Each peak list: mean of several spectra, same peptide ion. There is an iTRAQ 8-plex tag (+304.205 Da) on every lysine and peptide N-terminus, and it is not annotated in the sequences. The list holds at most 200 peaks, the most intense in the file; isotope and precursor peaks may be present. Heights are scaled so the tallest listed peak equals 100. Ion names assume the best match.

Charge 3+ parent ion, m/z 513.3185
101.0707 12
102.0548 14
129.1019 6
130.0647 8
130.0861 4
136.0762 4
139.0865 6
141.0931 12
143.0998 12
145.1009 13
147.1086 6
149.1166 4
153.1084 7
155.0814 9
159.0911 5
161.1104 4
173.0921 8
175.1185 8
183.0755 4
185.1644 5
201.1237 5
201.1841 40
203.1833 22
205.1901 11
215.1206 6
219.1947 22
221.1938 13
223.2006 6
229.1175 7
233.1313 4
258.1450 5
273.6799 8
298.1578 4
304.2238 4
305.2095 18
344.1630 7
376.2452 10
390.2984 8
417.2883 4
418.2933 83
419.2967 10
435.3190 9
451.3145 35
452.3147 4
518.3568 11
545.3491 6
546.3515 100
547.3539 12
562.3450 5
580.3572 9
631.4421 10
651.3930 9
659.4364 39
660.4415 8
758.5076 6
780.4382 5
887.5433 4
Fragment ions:
451.3145: y1 +K
580.3572: y2 +E
651.3930: y3 +A
780.4382: y4 +E
418.2933: b1 +L
546.3515: b2 +Q
659.4364: b3 +L
758.5076: b4 +V
887.5433: b5 +E
562.3450: y2-H2O
390.2984: a1
518.3568: a2
631.4421: a3
201.1237: VE-CO internal
229.1175: VE internal
101.0707: imm. Q
102.0548: imm. E
305.2095: whole tag
419.2967: b1 iso1
452.3147: y1 iso1
547.3539: b2 iso1
660.4415: b3 iso1
Peptide matches:
1. LQLVEAEK	confident
Mods: only the fixed ones | Molecular formula: C55[13C]14H120N16[15N]2O20 | Bonds covered: 7 of 7

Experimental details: The sample analysed here came from Arabidopsis thaliana. The fragments were produced by HCD.